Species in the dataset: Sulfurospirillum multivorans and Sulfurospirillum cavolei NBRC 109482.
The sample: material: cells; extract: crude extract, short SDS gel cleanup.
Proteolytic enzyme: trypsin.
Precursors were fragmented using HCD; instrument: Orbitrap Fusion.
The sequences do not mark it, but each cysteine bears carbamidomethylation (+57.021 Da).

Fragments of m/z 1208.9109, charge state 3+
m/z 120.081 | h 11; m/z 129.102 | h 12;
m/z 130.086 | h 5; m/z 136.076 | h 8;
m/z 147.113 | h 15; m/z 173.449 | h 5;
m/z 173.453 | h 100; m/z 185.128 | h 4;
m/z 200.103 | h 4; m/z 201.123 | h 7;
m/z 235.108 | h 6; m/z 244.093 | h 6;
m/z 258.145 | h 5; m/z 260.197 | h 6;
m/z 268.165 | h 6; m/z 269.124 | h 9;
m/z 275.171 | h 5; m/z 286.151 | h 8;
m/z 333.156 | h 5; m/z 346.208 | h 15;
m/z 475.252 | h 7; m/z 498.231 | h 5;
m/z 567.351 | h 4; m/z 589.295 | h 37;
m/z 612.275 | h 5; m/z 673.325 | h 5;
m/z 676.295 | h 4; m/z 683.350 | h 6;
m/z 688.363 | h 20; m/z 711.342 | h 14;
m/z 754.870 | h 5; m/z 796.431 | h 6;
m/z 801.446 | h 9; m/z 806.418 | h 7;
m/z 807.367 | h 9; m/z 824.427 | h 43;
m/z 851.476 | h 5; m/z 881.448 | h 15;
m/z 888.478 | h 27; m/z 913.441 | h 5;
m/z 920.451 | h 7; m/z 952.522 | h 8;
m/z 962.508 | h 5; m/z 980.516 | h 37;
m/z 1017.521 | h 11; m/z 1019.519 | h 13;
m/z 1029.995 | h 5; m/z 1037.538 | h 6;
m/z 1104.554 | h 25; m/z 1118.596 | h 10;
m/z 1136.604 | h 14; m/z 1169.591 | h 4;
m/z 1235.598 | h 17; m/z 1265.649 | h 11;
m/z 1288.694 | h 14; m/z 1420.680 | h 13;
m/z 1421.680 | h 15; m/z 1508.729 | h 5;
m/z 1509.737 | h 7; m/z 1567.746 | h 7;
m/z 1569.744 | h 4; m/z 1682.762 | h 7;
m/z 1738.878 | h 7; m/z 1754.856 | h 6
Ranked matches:
  ERPDNVIGVGVEGGEFSTVDFGQMSESLVNEAQK (99%)
Calculated mass: 3623.7050 Da | Intensity explained: 73% | Order not shown by the fragments: E1-R2, P3-D4, G13-E15, F16-V19, G22-Q23
Annotation:
m/z 120.081 | h 11 | ann Imm-F; m/z 129.102 | h 12 | ann y1-18;
m/z 130.086 | h 5 | ann y1-17; m/z 136.076 | h 8 | ann n/a;
m/z 147.113 | h 15 | ann y1; m/z 173.449 | h 5 | ann n/a;
m/z 173.453 | h 100 | ann n/a; m/z 185.128 | h 4 | ann n/a;
m/z 200.103 | h 4 | ann internal AQ; m/z 201.123 | h 7 | ann internal TV;
m/z 235.108 | h 6 | ann internal FS; m/z 244.093 | h 6 | ann internal NE;
m/z 258.145 | h 5 | ann y2-17; m/z 260.197 | h 6 | ann n/a;
m/z 268.165 | h 6 | ann n/a; m/z 269.124 | h 9 | ann b2-17;
m/z 275.171 | h 5 | ann y2; m/z 286.151 | h 8 | ann b2;
m/z 333.156 | h 5 | ann internal FGQ; m/z 346.208 | h 15 | ann y3;
m/z 475.252 | h 7 | ann y4; m/z 498.231 | h 5 | ann b4;
m/z 567.351 | h 4 | ann n/a; m/z 589.295 | h 37 | ann y5;
m/z 612.275 | h 5 | ann b5; m/z 673.325 | h 5 | ann y12-18(2+);
m/z 676.295 | h 4 | ann n/a; m/z 683.350 | h 6 | ann a6;
m/z 688.363 | h 20 | ann y6; m/z 711.342 | h 14 | ann b6;
m/z 754.870 | h 5 | ann b15(2+); m/z 796.431 | h 6 | ann a7;
m/z 801.446 | h 9 | ann y7; m/z 806.418 | h 7 | ann b7-18;
m/z 807.367 | h 9 | ann n/a; m/z 824.427 | h 43 | ann b7;
m/z 851.476 | h 5 | ann n/a; m/z 881.448 | h 15 | ann b8;
m/z 888.478 | h 27 | ann y8; m/z 913.441 | h 5 | ann b18-18(2+);
m/z 920.451 | h 7 | ann n/a; m/z 952.522 | h 8 | ann a9;
m/z 962.508 | h 5 | ann b9-18; m/z 980.516 | h 37 | ann b9;
m/z 1017.521 | h 11 | ann y9; m/z 1019.519 | h 13 | ann b10-18;
m/z 1029.995 | h 5 | ann n/a; m/z 1037.538 | h 6 | ann b10;
m/z 1104.554 | h 25 | ann y10; m/z 1118.596 | h 10 | ann b11-18;
m/z 1136.604 | h 14 | ann b11; m/z 1169.591 | h 4 | ann n/a;
m/z 1235.598 | h 17 | ann y11; m/z 1265.649 | h 11 | ann b12;
m/z 1288.694 | h 14 | ann n/a; m/z 1420.680 | h 13 | ann y13;
m/z 1421.680 | h 15 | ann y13 13C; m/z 1508.729 | h 5 | ann b15;
m/z 1509.737 | h 7 | ann b15 13C; m/z 1567.746 | h 7 | ann y14;
m/z 1569.744 | h 4 | ann n/a; m/z 1682.762 | h 7 | ann y15;
m/z 1738.878 | h 7 | ann n/a; m/z 1754.856 | h 6 | ann n/a